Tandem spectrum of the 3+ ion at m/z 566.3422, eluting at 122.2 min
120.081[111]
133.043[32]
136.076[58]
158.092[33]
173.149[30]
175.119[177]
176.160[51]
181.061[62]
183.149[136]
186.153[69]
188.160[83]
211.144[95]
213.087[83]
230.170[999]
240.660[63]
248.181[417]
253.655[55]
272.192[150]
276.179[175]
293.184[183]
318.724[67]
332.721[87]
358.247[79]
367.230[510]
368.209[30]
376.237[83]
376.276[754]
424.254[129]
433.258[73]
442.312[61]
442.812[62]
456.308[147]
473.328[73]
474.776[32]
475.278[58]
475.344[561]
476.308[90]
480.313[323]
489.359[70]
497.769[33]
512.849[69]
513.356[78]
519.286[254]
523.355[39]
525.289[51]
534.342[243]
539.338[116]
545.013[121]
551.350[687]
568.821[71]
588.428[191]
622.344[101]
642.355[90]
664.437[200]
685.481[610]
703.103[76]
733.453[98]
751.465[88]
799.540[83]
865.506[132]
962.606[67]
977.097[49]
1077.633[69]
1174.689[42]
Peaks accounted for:
376.276: y_1
475.344: y_2
588.428: y_3
685.481: y_4
367.230: b_1
480.313: b_2
240.660: b_2++
551.350: b_3
276.179: b_3++
664.437: b_4
332.721: b_4++
751.465: b_5
376.237: b_5++
865.506: b_6
433.258: b_6++
733.453: b_5-H2O
424.254: b_6-H2O++
497.769: b_7-H2O++
523.355: a_3
545.013: p-CH4SO+++
183.149: PL-CO internal
211.144: PL internal
230.170: intact tag
First choice: (tmt)-HLAISNM(ox)PLVK(tmt) (99%)
Modified residues: a TMT 6/10/11-plex tag on the N-terminus, oxidation on M7 and a TMT 6/10/11-plex tag on K11
Elemental formula: C71[13C]8H135N17[15N]2O19S
Calculated mass: 1696.0111 Da
Precursor error: -3.8 ppm
Intensity explained: 62%
Bonds covered: 10 of 10
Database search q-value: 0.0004
Protein: Endoplasmic reticulum aminopeptidase 1 (ERAP1, Q9NZ08)
Position in protein: 213-223
Species: Homo sapiens

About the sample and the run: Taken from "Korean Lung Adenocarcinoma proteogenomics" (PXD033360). Source species: Homo sapiens. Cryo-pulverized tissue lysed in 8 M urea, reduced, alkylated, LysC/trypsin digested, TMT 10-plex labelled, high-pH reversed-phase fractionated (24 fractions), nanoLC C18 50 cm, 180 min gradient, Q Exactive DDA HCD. Conditions of this sample: material: lung tissue; clinical group: never-smoker lung adenocarcinoma without EGFR or ALK alteration; extract: tryptic peptides, high-pH reversed-phase fraction, global proteome; fraction: 24. Proteolysis was carried out with trypsin. The instrument was Q Exactive, and the fragmentation method was HCD.